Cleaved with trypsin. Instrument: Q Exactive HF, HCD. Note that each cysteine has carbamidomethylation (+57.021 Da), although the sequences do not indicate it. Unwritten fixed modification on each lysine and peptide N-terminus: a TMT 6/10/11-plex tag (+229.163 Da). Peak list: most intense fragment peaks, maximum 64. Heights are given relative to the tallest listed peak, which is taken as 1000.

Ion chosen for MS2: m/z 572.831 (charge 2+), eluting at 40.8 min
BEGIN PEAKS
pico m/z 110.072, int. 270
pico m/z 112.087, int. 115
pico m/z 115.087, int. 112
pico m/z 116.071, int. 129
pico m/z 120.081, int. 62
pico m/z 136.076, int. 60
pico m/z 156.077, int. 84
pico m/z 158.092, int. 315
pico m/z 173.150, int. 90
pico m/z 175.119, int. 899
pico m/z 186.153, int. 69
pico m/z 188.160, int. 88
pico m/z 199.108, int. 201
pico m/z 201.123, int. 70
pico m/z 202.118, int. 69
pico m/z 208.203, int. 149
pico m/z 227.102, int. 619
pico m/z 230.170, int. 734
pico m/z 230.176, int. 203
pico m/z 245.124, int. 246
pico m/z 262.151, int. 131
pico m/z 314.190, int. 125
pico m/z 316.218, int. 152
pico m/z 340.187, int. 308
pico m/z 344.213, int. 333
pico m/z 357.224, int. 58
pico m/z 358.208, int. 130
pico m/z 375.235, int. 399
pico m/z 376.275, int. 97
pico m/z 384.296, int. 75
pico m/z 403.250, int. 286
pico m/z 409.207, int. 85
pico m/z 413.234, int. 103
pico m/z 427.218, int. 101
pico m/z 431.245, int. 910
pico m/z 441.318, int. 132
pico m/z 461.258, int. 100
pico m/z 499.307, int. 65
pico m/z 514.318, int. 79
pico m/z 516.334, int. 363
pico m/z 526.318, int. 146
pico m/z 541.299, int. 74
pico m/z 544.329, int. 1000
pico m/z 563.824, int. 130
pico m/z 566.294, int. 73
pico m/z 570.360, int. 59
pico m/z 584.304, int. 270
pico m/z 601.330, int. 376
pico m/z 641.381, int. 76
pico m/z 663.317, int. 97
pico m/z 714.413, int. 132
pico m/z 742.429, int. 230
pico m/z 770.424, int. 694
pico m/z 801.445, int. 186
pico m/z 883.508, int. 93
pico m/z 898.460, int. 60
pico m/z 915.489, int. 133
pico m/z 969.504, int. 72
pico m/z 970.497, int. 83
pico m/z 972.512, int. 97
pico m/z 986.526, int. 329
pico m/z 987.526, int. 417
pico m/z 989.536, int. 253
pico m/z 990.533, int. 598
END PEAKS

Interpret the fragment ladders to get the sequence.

For precursor m/z 572.831 and charge 2+: neutral mass 1143.647 Da.

Take water plus a proton (19.018) as the start and read the y series from the C-terminus:
y1 175.119: +156.101 = R
y2 262.151: +87.032 = S
y3 375.235: +113.084 = L/I
y5 601.330: +226.095 = a gap, perhaps E + P
y6 714.413: +113.083 = L/I
y7 801.445: +87.032 = S
Final y -> MH+: 343.21 = N with the terminal +229.16

b series, read from the N-terminus, beginning at a proton (1.007):
b1 344.213: +343.206 = N with the terminal +229.16
b2 431.245: +87.032 = S
b3 544.329: +113.084 = L/I
b4 641.381: +97.052 = P
b5 770.424: +129.043 = E
b6 883.508: +113.084 = L/I
From: last b ion; to: whole peptide (MH+ - H2O); difference: 243.14 = a gap, perhaps R + S

The peptide NSLPELSR is the match, with a theoretical mass of 1143.645 Da. The masses do not tell L from I, so that choice is not read from the ladders.

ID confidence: confident, 99%
Assigned peaks:
* 175.12 = y(1)+
* 262.15 = y(2)+
* 375.24 = y(3)+
* 601.33 = y(5)+
* 714.41 = y(6)+
* 801.45 = y(7)+
* 344.21 = b(1)+
* 431.25 = b(2)+
* 544.33 = b(3)+
* 641.38 = b(4)+
* 770.42 = b(5)+
* 883.51 = b(6)+
* 158.09 = y(1)-NH3+
* 245.12 = y(2)-NH3+
* 357.22 = y(3)-H2O+
* 358.21 = y(3)-NH3+
* 584.30 = y(5)-NH3+
* 413.23 = b(2)-H2O+
* 526.32 = b(3)-H2O+
* 316.22 = a(1)+
* 403.25 = a(2)+
* 516.33 = a(3)+
* 742.43 = a(5)+
* 563.82 = precursor-H2O++
* 199.11 = int. PE-CO
* 201.12 = int. SL
* 227.10 = int. PE
* 340.19 = int. LPE
* 427.22 = int. SLPE
* 112.09 = immonium R-NH3
* 230.17 = whole tag